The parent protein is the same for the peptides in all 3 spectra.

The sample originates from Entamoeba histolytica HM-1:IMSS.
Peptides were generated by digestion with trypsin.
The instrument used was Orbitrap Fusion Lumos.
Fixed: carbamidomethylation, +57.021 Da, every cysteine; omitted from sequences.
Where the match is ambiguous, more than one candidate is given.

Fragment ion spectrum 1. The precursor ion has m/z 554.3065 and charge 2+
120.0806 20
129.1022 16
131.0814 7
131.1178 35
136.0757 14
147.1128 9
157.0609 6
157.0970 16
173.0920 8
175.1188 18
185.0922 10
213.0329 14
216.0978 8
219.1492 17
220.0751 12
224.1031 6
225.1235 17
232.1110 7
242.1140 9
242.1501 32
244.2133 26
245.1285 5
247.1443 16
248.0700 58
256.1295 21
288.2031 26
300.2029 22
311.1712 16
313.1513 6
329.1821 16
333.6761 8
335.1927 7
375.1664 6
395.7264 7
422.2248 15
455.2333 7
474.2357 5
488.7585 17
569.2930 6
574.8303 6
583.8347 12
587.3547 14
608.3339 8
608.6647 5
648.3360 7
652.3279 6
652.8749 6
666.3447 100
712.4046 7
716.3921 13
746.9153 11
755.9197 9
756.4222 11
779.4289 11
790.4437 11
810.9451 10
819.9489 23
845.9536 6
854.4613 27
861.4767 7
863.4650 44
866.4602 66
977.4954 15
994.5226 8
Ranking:
1. IQSLPFSSTK | 0.99
Identified fragments:
120.0806 20 imm F
129.1022 16 y1-H2O
131.0814 7 n/a
131.1178 35 n/a
136.0757 14 n/a
147.1128 9 y1
157.0609 6 n/a
157.0970 16 n/a
173.0920 8 n/a
175.1188 18 n/a
185.0922 10 n/a
213.0329 14 n/a
216.0978 8 n/a
219.1492 17 n/a
220.0751 12 n/a
224.1031 6 n/a
225.1235 17 b2-NH3
232.1110 7 n/a
242.1140 9 n/a
242.1501 32 b2
244.2133 26 n/a
245.1285 5 n/a
247.1443 16 n/a
248.0700 58 n/a
256.1295 21 n/a
288.2031 26 n/a
300.2029 22 n/a
311.1712 16 b3-H2O
313.1513 6 n/a
329.1821 16 b3
333.6761 8 y6²⁺
335.1927 7 y3
375.1664 6 n/a
395.7264 7 n/a
422.2248 15 y4
455.2333 7 n/a
474.2357 5 n/a
488.7585 17 y9-H2O²⁺
569.2930 6 y5
574.8303 6 n/a
583.8347 12 n/a
587.3547 14 n/a
608.3339 8 n/a
608.6647 5 n/a
648.3360 7 y6-H2O
652.3279 6 n/a
652.8749 6 n/a
666.3447 100 y6
712.4046 7 n/a
716.3921 13 n/a
746.9153 11 n/a
755.9197 9 n/a
756.4222 11 n/a
779.4289 11 y7
790.4437 11 n/a
810.9451 10 n/a
819.9489 23 n/a
845.9536 6 n/a
854.4613 27 n/a
861.4767 7 n/a
863.4650 44 n/a
866.4602 66 y8
977.4954 15 y9-NH3
994.5226 8 y9

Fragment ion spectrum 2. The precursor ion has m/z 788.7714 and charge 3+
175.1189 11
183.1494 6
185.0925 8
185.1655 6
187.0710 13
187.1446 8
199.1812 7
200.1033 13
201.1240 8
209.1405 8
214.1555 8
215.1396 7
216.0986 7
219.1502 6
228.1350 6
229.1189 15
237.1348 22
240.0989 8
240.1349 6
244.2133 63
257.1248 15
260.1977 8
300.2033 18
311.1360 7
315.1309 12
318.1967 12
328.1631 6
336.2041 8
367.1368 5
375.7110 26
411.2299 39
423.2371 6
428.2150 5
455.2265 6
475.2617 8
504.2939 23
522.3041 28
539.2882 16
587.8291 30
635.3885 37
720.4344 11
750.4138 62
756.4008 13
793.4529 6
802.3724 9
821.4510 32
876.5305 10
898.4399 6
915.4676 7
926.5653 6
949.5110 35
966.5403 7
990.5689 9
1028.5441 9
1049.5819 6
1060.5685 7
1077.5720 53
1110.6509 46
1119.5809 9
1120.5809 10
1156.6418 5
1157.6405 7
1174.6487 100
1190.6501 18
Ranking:
1. HVVSVIDAQQIPSNGVTM[Oxidation]VLIK | 0.99
Identified fragments:
175.1189 11 n/a
183.1494 6 n/a
185.0925 8 internal-PS
185.1655 6 n/a
187.0710 13 internal-DA
187.1446 8 y3²⁺
199.1812 7 n/a
200.1033 13 internal-AQ
201.1240 8 internal-VT
209.1405 8 a2
214.1555 8 n/a
215.1396 7 n/a
216.0986 7 n/a
219.1502 6 n/a
228.1350 6 n/a
229.1189 15 internal-ID
237.1348 22 b2
240.0989 8 n/a
240.1349 6 n/a
244.2133 63 n/a
257.1248 15 internal-QQ
260.1977 8 y2
300.2033 18 n/a
311.1360 7 n/a
315.1309 12 internal-DAQ
318.1967 12 b6²⁺
328.1631 6 internal-AQQ
336.2041 8 b3
367.1368 5 n/a
375.7110 26 b7²⁺
411.2299 39 b8²⁺
423.2371 6 b4
428.2150 5 internal-IDAQ
455.2265 6 internal-PSNGV
475.2617 8 b9²⁺
504.2939 23 b5-H2O
522.3041 28 b5
539.2882 16 b10²⁺
587.8291 30 y11²⁺
635.3885 37 b6
720.4344 11 y6
750.4138 62 b7
756.4008 13 n/a
793.4529 6 a8
802.3724 9 n/a
821.4510 32 b8
876.5305 10 y8
898.4399 6 n/a
915.4676 7 n/a
926.5653 6 y9-CH4SO
949.5110 35 b9
966.5403 7 n/a
990.5689 9 y9
1028.5441 9 n/a
1049.5819 6 a10
1060.5685 7 y10-NH3
1077.5720 53 b10
1110.6509 46 y11-CH4SO
1119.5809 9 n/a
1120.5809 10 n/a
1156.6418 5 y11-H2O
1157.6405 7 y11-H2O M+1
1174.6487 100 y11
1190.6501 18 b11

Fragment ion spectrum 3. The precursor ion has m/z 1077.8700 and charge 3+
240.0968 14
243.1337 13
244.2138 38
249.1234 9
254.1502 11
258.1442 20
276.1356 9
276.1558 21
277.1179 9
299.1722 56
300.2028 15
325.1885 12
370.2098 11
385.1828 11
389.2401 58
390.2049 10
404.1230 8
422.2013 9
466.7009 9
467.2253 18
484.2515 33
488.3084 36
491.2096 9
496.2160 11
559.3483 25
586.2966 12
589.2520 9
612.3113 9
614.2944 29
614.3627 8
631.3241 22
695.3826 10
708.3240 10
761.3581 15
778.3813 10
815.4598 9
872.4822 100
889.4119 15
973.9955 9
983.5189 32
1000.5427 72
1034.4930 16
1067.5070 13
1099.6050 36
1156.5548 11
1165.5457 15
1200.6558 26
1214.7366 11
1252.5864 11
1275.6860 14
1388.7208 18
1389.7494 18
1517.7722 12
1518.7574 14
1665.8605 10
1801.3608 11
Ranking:
1. ANLANFFQQMSTLTFETSTVQGQQAVLEK | 0.99
Identified fragments:
240.0968 14 n/a
243.1337 13 internal-LE
244.2138 38 n/a
249.1234 9 internal-TF
254.1502 11 n/a
258.1442 20 y2-H2O
276.1356 9 internal-FQ
276.1558 21 y2
277.1179 9 internal-FE
299.1722 56 b3
300.2028 15 n/a
325.1885 12 n/a
370.2098 11 b4
385.1828 11 internal-GQQA
389.2401 58 y3
390.2049 10 n/a
404.1230 8 n/a
422.2013 9 n/a
466.7009 9 n/a
467.2253 18 b5-NH3
484.2515 33 b5
488.3084 36 y4
491.2096 9 n/a
496.2160 11 n/a
559.3483 25 y5
586.2966 12 n/a
589.2520 9 n/a
612.3113 9 n/a
614.2944 29 b6-NH3
614.3627 8 n/a
631.3241 22 b6
695.3826 10 n/a
708.3240 10 n/a
761.3581 15 b7-NH3
778.3813 10 b7
815.4598 9 y7
872.4822 100 y8
889.4119 15 b8-NH3
973.9955 9 n/a
983.5189 32 y9-NH3
1000.5427 72 y9
1034.4930 16 b9
1067.5070 13 n/a
1099.6050 36 y10
1156.5548 11 n/a
1165.5457 15 b10
1200.6558 26 y11
1214.7366 11 n/a
1252.5864 11 b11
1275.6860 14 n/a
1388.7208 18 y13
1389.7494 18 n/a
1517.7722 12 y14
1518.7574 14 n/a
1665.8605 10 n/a
1801.3608 11 n/a

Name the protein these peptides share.
Nuclear transport factor 2 (EHI_182470, C4LVA2).

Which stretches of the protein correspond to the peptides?
ANLANFFQQMSTLTFETSTVQGQQAVLEK (26-54), IQSLPFSSTK (55-64), HVVSVIDAQQIPSNGVTMVLIK (65-86).

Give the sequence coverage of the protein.
Of the 126 residues in the protein, the peptides cover 61, or 48%.